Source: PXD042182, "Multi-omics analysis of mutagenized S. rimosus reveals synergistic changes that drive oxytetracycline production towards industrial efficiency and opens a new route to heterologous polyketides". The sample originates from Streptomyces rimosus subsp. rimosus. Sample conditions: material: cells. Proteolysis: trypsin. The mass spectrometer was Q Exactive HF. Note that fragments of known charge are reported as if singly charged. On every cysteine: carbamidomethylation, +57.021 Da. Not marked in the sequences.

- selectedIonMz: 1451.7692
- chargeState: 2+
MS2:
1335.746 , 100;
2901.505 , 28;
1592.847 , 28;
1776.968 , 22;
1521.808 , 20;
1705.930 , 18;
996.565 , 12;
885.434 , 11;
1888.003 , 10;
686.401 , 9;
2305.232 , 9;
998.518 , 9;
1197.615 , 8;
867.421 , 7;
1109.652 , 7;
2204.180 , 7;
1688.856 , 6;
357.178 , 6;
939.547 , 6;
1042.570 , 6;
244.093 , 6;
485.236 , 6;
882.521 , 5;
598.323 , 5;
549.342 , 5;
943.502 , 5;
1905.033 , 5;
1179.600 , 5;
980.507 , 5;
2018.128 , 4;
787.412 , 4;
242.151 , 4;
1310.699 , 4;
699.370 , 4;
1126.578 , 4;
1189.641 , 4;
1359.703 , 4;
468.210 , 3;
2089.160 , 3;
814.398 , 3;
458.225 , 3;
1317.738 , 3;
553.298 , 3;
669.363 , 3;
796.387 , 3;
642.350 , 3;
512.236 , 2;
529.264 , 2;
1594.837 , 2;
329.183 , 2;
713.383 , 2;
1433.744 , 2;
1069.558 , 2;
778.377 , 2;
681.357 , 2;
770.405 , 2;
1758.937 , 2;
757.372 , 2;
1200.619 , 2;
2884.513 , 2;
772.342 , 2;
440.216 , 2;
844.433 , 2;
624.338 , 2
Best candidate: GGEIQLTDALQALAADPELGGPVHGVVFK, secure, 99%
Molecular formula: C130H208N34O41
Monoisotopic mass: 2901.5236 Da
Precursor error: +0.1 ppm
Share of listed intensity explained: 80%
Bonds covered: 19 of 28
Protein: UTP--glucose-1-phosphate uridylyltransferase (gtaB, A0ABY3Z6V7)
Position in protein: 249-277
Protein's organism: Streptomyces rimosus
Observed mass: 2901.524 Da
Residues whose order the peaks leave open: G1-E3, A15-D16, P17-E18, P22-V23, G25-K29
Marked peaks:
549.342 y5
686.401 y6
882.521 y8
939.547 y9
996.565 y10
1109.652 y11
1335.746 y13
1521.808 y15
1592.847 y16
1705.930 y17
1776.968 y18
1905.033 y19
2018.128 y20
2089.160 y21
2204.180 y22
2305.232 y23
244.093 b3
357.178 b4
485.236 b5
598.323 b6
699.370 b7
814.398 b8
885.434 b9
998.518 b10
1126.578 b11
1197.615 b12
1310.699 b13
1317.738 y13-H2O
1433.744 y14-NH3
1888.003 y19-NH3
468.210 b5-NH3
681.357 b7-H2O
796.387 b8-H2O
867.421 b9-H2O
980.507 b10-H2O
1179.600 b12-H2O
329.183 a4
242.151 internal IQ
458.225 internal QLTD